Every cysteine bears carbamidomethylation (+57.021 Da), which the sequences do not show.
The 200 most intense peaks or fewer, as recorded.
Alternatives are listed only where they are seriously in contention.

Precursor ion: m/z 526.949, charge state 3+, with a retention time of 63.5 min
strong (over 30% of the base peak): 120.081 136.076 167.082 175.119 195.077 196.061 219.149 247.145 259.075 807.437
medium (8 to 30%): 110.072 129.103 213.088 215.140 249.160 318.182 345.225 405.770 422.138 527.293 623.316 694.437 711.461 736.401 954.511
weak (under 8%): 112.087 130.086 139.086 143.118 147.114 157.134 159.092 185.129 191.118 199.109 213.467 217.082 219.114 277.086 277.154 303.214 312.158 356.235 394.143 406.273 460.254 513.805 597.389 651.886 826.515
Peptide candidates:
1. EM(ox)YLTDVPGLLRR (prob. 0.90)
Theoretical neutral mass: 1577.8236 Da
Intensity explained: 33%
Residues whose order the peaks leave open: E1-M2, Y3-L4, T5-D6, P8-R12
Fragment assignments:
ion	m/z
y1	175.119
y6	711.461
y6++	356.235
y7++	405.770
y9++	513.805
y11++	651.886
b2	277.086
y5-NH3	597.389
y6-NH3	694.437
b2-CH4SO	213.088
b2-H2O	259.075
b3-H2O	422.138
int DVP	312.158
imm. R-NH3	112.087
imm. Y	136.076
y7++ M+1	406.273

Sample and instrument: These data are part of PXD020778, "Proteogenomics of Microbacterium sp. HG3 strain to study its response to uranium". Sample origin: Microbacterium sp. Experimental condition: strain: HG3. Proteolysis was carried out with trypsin. Instrument: Q Exactive HF.